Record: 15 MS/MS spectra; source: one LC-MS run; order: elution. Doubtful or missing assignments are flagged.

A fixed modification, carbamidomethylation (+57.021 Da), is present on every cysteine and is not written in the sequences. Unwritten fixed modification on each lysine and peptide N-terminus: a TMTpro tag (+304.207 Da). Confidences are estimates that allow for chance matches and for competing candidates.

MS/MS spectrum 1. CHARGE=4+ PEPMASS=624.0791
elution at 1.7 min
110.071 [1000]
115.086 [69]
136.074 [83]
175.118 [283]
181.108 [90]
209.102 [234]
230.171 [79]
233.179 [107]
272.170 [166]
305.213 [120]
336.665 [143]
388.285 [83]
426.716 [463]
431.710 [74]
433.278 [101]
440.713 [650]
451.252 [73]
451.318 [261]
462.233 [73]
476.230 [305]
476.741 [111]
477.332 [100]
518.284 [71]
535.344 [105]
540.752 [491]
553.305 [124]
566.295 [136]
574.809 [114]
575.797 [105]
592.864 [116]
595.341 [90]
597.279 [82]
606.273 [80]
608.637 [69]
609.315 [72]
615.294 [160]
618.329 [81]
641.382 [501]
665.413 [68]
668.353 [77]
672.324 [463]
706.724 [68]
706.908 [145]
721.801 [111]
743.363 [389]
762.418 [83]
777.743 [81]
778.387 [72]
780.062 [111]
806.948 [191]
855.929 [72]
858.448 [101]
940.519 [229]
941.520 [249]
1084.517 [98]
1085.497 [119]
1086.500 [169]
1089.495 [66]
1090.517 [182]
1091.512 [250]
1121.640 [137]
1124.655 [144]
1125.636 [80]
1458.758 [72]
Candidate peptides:
1. HDDAHAEMPDDAKK picked at isotope +1, 99%
Peak labels: {"Imm-H": 110.071, "b5^2": 440.713, "y6^2": 641.382, "b7^2": 540.752, "b3": 672.324, "b4": 743.363, "b6^2": 476.230, "y1": 451.318, "int(AH)": 209.102, "y9^2": 806.948, "y7^2": 706.908, "b3^2": 336.665, "whole tag": 305.213, "y5^2": 592.864, "y4^2": 535.344, "int(AH-28)": 181.108, "y8-18^2": 762.418, "b8^2": 606.273, "b5-18^2": 431.710}

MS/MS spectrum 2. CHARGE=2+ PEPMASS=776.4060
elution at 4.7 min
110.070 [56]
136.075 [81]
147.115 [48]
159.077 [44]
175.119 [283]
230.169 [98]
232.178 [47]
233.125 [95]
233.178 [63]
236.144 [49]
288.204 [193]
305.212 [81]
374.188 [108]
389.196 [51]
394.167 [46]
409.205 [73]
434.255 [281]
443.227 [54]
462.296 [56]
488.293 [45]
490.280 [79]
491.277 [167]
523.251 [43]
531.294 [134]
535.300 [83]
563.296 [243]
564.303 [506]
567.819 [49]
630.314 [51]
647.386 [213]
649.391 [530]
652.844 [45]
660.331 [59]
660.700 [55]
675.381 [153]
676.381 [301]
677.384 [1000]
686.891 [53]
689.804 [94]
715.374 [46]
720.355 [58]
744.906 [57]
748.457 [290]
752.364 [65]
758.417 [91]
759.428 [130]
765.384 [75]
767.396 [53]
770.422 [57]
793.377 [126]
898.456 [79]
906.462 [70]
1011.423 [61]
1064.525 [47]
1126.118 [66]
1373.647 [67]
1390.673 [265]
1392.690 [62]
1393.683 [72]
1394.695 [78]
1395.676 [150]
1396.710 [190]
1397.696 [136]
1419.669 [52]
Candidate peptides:
1. D(-h2o)GNGYISAAELR, 35%
Peak labels: {"y1": 175.119, "y2": 288.204, "y7": 759.428, "b5": 793.377, "Imm-Y": 136.075, "whole tag": 305.212, "a5": 765.384, "b6": 906.462, "precursor-18^2": 767.396, "b4": 630.314, "b8": 1064.525}

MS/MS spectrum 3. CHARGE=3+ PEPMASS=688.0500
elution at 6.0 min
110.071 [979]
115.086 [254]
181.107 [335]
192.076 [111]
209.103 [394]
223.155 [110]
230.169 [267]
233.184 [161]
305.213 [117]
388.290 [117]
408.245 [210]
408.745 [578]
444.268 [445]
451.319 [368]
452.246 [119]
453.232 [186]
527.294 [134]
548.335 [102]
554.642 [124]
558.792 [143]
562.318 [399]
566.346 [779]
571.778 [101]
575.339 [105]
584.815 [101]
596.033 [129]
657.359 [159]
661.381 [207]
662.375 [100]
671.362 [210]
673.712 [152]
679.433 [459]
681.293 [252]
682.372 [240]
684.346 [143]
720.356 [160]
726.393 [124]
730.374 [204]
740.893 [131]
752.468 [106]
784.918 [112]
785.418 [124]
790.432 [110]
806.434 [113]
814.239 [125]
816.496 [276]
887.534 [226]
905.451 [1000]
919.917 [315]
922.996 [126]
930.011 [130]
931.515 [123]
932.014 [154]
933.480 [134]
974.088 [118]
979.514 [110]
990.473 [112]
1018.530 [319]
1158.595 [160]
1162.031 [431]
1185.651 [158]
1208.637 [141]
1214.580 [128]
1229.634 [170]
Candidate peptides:
1. GAEVEDLRAHIDK picked at isotope +1, 90%
Peak labels: {"b6": 905.451, "Imm-H": 110.071, "y2": 566.346, "y4^2": 408.745, "y3": 679.433, "y5^2": 444.268, "b3": 562.318, "int(AH)": 209.103, "y1": 451.319, "int(AH-28)": 181.107, "b7": 1018.530, "y4": 816.496, "y5": 887.534, "b4": 661.381, "whole tag": 305.213, "y11-17^2": 806.434, "b5": 790.432, "y2-18": 548.335}

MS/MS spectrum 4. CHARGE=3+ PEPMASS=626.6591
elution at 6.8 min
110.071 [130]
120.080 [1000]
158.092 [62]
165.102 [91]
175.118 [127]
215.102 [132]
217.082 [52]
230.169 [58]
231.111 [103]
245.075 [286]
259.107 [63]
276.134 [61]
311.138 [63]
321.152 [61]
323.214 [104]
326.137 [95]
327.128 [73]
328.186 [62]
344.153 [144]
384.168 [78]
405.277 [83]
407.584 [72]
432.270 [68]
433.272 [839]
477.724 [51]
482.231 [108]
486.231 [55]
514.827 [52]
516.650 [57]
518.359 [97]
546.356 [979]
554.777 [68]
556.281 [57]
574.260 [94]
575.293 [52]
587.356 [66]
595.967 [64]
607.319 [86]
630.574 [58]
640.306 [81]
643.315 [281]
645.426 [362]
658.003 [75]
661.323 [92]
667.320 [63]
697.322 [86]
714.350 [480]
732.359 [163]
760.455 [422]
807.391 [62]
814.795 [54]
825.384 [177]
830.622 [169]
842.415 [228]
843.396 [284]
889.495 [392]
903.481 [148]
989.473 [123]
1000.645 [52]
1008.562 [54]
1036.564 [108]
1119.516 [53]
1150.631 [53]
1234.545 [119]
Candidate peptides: no peptide assigned

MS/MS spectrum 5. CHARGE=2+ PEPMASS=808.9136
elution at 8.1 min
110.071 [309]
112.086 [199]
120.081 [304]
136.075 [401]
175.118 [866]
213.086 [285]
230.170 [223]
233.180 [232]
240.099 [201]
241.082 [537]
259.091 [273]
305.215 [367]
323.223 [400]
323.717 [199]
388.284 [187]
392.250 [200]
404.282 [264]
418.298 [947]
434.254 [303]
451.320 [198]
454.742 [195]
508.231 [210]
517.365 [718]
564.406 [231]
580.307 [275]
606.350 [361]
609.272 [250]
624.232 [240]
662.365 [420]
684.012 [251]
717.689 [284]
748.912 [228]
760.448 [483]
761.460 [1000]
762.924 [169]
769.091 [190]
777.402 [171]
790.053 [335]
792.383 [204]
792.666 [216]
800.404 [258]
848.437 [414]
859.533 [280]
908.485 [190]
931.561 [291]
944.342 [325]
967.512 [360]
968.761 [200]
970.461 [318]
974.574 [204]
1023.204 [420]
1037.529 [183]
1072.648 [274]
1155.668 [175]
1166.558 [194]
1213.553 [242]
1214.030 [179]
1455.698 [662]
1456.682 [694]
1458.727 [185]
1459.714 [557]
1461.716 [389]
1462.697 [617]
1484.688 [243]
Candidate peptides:
1. VNENFEEYLR, 75%
Peak labels: {"y1": 175.118, "Imm-Y": 136.075, "whole tag": 305.215, "y7": 970.461, "Imm-F": 120.081, "y4": 580.307, "b1": 404.282, "precursor-17^2": 800.404, "y9": 1213.553, "Imm-R-17": 112.086, "b7": 1166.558, "b5": 908.485, "b6": 1037.529}

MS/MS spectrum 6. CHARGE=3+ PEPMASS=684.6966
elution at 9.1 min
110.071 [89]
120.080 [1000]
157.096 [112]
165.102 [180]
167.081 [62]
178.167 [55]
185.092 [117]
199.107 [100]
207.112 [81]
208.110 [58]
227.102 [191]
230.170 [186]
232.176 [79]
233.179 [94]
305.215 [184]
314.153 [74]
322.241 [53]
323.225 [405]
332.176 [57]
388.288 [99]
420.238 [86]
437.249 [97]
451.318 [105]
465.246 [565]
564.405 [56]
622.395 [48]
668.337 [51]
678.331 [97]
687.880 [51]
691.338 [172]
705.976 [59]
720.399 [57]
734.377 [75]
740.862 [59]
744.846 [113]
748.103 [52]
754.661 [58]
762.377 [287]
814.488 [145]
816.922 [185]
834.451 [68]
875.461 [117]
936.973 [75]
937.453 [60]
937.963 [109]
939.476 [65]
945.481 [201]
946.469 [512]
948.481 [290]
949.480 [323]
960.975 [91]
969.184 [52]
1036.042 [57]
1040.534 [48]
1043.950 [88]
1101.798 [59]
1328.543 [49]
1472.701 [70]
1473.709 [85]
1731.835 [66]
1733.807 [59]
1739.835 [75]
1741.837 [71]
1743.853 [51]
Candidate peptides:
1. DEELSCTVVELK, carrying a sodium ion in place of a proton (+21.982 Da) at an undetermined site, 25%
Peak labels: {"y11^2": 816.922, "whole tag": 305.215, "y4": 814.488, "y1": 451.318, "b3": 678.331, "b1": 420.238, "y2": 564.405, "y9^2": 687.880}

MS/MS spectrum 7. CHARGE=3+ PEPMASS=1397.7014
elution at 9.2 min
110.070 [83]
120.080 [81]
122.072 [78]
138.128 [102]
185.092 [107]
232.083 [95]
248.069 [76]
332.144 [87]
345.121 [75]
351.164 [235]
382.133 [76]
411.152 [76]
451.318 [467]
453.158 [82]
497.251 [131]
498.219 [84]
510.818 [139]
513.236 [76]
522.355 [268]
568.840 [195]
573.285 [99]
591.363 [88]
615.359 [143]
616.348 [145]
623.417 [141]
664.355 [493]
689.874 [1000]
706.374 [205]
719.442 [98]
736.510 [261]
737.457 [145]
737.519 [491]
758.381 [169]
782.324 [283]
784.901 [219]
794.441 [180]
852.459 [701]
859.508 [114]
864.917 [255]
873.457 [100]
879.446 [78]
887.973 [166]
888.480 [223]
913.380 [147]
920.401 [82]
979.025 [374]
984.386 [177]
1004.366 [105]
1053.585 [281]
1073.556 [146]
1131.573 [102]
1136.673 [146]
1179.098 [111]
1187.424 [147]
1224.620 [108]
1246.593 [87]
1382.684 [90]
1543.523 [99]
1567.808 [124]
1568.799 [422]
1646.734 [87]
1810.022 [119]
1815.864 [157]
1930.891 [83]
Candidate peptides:
1. KPADDQDPIDALSGDLDSCPSTTETSQNTAK picked at isotope +1, 90%
Peak labels: {"b7^2": 689.874, "b10^2": 852.459, "b1": 737.519, "y1": 451.318, "y12": 1568.799, "b13-18^2": 979.025, "y7": 1053.585, "y2": 522.355, "y13^2": 864.917, "b11^2 iso1": 888.480, "y12^2": 784.901, "b11^2": 887.973, "y14": 1815.864, "b4^2": 510.818, "b17-18^2": 1179.098, "int(PS)": 185.092, "y4-18": 719.442, "int(TTE)": 332.144, "y15": 1930.891, "int(SC)": 248.069, "int(SCP)": 345.121}

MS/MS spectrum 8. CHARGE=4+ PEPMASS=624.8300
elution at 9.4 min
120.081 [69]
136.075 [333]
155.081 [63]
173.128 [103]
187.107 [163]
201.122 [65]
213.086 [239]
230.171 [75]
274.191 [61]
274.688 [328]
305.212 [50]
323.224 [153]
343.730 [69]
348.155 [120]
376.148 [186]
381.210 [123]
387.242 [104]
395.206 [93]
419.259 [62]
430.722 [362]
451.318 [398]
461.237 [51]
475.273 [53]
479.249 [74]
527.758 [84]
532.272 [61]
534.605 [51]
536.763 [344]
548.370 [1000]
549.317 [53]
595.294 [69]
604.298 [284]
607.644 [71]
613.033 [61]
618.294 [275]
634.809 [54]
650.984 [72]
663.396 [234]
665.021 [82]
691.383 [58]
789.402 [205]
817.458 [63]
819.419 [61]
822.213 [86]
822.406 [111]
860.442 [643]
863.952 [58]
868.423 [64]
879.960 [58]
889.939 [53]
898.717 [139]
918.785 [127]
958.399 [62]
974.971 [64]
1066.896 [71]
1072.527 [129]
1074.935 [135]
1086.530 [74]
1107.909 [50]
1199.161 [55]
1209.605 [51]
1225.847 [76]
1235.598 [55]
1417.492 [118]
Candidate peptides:
1. NTGT(-h2o)EAPDYLATVDVDPK, 15%
2. NT(-h2o)GTEAPDYLATVDVDPK, 15%
3. NTGTE(-h2o)APDYLATVDVDPK, 5%
Peak labels for the first candidate: {"y2": 548.370, "b6": 860.442, "y1": 451.318, "Imm-Y": 136.075, "y2^2": 274.688, "y3": 663.396, "b5": 789.402, "int(PDY)": 376.148, "b8": 1072.527, "b1": 419.259, "b9": 1235.598, "whole tag": 305.212}

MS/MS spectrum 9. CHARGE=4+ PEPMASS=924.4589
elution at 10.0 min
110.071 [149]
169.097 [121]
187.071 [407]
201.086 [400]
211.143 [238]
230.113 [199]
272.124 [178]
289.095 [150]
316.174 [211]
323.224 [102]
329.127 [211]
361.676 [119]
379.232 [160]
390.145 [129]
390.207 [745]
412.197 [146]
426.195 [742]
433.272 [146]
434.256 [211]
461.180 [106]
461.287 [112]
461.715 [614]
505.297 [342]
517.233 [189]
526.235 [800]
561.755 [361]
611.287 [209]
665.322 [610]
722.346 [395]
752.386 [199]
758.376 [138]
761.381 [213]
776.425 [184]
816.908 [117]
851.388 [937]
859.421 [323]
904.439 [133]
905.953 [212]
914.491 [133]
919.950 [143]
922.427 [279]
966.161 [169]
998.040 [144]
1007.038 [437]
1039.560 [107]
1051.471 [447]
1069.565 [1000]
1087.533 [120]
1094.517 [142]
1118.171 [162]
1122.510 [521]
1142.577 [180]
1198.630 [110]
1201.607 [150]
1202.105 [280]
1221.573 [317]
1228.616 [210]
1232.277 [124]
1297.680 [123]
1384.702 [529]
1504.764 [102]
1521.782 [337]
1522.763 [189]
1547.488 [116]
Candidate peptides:
1. EACGEAEAVATQCPAPLIHSVEPLTGPVDGGTR picked at isotope +1, 99%
Peak labels: {"y11": 1069.565, "b5": 851.388, "y4": 390.207, "int(PVDGG)": 426.195, "b3": 665.322, "y14": 1384.702, "b8": 1122.510, "b7": 1051.471, "y20^2": 1007.038, "int(GE)": 187.071, "int(EA)": 201.086, "b4": 722.346, "b2": 505.297, "y15": 1521.782, "y9": 859.421, "b9": 1221.573, "y23^2 iso1": 1202.105, "b6": 922.427, "int(PL)": 211.143, "y15^2": 761.381, "b1": 434.256, "int(CPA)": 329.127, "y24-17^2": 1228.616, "int(TQ)": 230.113, "y15-18^2": 752.386, "y22-17^2": 1142.577, "int(AEA)": 272.124, "int(PAPL)": 379.232, "y23^2": 1201.607, "int(QC)": 289.095, "Imm-H": 110.071, "y20-18^2": 998.040, "precursor-17^4": 919.950, "y8": 758.376, "y18-17^2": 914.491, "int(TQC)": 390.145, "y13": 1297.680, "int(PA)": 169.097, "y32^3": 1087.533, "int(PLIH)": 461.287, "int(ATQC)": 461.180, "y15-17": 1504.764}

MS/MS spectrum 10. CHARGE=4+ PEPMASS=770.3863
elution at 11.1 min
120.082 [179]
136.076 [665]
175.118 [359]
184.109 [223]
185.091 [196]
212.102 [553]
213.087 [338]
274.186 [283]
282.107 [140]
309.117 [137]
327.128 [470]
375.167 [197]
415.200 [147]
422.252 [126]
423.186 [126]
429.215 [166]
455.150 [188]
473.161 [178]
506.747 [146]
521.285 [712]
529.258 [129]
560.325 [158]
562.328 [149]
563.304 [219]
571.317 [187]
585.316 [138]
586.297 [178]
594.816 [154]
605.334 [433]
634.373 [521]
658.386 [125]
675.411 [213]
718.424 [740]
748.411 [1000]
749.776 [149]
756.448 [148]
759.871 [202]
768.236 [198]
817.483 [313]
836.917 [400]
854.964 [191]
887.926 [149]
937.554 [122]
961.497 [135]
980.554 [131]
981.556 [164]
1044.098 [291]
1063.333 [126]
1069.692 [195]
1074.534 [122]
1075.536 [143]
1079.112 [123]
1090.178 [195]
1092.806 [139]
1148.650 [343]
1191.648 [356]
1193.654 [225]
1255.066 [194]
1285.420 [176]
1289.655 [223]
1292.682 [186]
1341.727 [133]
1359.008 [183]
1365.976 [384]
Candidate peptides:
1. TDLNPDNLQGGDDLDPNYVLSSR(cit)VR, 40%
Peak labels: {"b4": 748.411, "y6": 718.424, "b2": 521.285, "Imm-Y": 136.076, "b3": 634.373, "int(NPD)": 327.128, "y5": 605.334, "y1": 175.118, "y10": 1191.648, "y7": 817.483, "y2": 274.186, "y11-17": 1289.655, "int(PNY)": 375.167, "b7 iso1": 1075.536, "y8": 980.554, "b7": 1074.534}

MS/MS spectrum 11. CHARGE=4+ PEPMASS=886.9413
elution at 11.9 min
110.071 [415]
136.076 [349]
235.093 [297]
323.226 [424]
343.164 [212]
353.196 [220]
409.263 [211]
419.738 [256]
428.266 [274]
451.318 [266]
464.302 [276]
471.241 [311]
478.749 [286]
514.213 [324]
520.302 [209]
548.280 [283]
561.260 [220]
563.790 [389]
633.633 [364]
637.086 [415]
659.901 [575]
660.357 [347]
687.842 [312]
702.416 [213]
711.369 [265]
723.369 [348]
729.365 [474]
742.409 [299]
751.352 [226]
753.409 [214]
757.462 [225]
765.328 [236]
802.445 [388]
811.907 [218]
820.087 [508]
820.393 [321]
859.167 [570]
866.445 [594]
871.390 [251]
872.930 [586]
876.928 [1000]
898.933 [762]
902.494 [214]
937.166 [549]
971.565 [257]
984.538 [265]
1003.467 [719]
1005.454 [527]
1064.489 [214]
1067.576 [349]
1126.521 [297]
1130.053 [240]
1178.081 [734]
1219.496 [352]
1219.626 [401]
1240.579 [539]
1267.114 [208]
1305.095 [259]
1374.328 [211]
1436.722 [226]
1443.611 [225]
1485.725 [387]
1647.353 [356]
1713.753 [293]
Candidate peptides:
1. SFPSYYTSHVQEEQIEVEETIEAAK plus a sodium ion in place of a proton (+21.982 Da), site not determined, 30%
Peak labels: {"b18^2": 1240.579, "b14^2": 1005.454, "Imm-H": 110.071, "Imm-Y": 136.076, "b9^2": 687.842, "b16^2": 1126.521, "y1": 451.318, "b19^2": 1305.095, "y5-18^2": 409.263}

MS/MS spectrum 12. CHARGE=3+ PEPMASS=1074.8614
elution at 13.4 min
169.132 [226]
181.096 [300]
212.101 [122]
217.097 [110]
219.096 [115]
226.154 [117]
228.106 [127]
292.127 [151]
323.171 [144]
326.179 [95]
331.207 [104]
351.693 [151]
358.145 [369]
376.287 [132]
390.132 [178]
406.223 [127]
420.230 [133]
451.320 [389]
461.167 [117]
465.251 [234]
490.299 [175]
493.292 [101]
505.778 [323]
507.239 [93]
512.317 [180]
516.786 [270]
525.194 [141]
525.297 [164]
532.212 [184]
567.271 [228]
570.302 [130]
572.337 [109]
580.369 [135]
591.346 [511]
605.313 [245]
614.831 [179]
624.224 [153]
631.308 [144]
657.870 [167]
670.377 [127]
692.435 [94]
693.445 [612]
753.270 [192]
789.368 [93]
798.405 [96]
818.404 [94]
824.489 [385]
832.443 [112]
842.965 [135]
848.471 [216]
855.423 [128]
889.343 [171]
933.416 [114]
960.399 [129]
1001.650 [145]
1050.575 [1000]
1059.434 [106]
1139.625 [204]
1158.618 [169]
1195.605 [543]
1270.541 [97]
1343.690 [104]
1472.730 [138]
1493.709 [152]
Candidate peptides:
1. ANTPSGPVEAFDFDEYQPEMLEK, 90%
Peak labels: {"y6": 1050.575, "y3": 693.445, "b3": 591.346, "y1": 451.320, "y4": 824.489, "int(PEM)": 358.145, "y6-18^2": 516.786, "b2": 490.299, "b12-18": 1472.730, "y2": 580.369, "b4-18": 670.377, "b6": 832.443}

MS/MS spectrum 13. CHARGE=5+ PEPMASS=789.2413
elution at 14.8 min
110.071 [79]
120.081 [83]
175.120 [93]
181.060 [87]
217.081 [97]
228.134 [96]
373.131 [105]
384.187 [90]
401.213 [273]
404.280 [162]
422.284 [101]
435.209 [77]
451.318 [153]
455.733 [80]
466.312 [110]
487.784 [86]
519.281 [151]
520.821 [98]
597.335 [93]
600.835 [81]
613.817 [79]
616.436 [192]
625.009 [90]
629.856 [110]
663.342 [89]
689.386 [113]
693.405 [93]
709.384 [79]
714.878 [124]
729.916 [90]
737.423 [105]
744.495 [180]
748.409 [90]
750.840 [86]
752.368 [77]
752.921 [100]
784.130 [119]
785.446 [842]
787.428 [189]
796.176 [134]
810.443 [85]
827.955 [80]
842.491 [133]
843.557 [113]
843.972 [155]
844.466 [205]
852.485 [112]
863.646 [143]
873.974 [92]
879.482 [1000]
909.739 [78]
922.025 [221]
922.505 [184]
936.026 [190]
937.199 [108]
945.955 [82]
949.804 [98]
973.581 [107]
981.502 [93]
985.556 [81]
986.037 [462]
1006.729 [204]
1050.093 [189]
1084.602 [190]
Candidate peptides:
1. VVLQVACGAFHSLALVQCLPSQDLKPVPER picked at isotope +2, 99%
Peak labels: {"b14^2": 879.482, "y11^2": 785.446, "y14^2": 986.037, "y3": 401.213, "b13^2 iso1": 844.466, "b3": 616.436, "b15^2": 936.026, "b12^2": 787.428, "b4": 744.495, "b1": 404.280, "b13^2": 843.972, "b5": 843.557, "y22^3": 937.199, "int(QV)": 228.134, "y5": 597.335, "y1": 175.120, "y9^2": 693.405, "y3-17": 384.187, "Imm-F": 120.081, "b16^2": 985.556, "Imm-H": 110.071}

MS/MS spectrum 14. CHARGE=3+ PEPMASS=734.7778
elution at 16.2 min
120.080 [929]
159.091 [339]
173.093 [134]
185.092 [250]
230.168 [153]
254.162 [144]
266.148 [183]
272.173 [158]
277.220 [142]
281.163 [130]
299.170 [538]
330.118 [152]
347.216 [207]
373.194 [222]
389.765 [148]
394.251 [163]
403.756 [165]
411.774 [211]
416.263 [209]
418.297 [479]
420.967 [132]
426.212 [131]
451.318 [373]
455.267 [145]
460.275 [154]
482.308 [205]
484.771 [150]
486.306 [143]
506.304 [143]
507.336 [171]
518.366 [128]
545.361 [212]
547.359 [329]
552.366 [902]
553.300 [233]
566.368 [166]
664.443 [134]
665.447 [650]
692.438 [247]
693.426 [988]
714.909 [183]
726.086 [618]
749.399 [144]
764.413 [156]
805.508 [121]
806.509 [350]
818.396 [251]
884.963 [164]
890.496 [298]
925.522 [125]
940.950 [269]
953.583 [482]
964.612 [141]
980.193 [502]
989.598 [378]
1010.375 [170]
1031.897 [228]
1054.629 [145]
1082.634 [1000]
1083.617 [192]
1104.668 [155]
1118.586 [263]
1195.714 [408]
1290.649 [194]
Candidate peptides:
1. LQFLFELPSRLTK picked at isotope +2, 90%
Peak labels: {"b6": 1082.634, "b3": 693.426, "Imm-F": 120.080, "y2": 552.366, "y3": 665.447, "b5": 953.583, "b1": 418.297, "b7": 1195.714, "y1": 451.318, "b4": 806.509, "a6": 1054.629, "a2": 518.366}

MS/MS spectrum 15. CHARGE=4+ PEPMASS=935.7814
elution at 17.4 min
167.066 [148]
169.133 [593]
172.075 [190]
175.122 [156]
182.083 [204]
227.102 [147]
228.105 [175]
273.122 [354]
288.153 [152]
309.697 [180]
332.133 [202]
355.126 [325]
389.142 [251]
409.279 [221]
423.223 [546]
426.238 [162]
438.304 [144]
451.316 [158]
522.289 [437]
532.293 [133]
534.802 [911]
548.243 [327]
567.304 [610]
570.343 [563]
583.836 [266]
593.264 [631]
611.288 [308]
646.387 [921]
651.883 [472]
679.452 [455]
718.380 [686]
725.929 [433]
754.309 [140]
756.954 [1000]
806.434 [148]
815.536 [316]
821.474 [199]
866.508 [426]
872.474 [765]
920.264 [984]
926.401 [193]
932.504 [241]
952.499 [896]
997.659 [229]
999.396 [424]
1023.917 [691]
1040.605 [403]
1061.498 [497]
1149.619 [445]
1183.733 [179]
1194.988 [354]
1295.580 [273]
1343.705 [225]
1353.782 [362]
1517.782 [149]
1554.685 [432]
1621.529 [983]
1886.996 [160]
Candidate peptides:
1. NNIPEPVVIGIVWSSVMSTVEWNKK picked at isotope +1, 90%
Peak labels: {"y7^2": 756.954, "b3": 646.387, "b6-17": 952.499, "b5": 872.474, "y3": 997.659, "y4": 1183.733, "y1": 451.316}

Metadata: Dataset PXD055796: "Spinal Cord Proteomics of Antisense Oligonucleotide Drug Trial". This one is from Homo sapiens. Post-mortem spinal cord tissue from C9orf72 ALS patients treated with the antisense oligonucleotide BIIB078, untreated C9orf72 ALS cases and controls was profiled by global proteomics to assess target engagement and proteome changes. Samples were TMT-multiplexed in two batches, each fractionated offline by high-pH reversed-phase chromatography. Conditions of this sample: run type: fraction series; material: spinal cord tissue; extract: high-pH reversed-phase peptide fraction; fraction: 55. Enzyme: trypsin. These are HCD spectra acquired on Orbitrap Astral.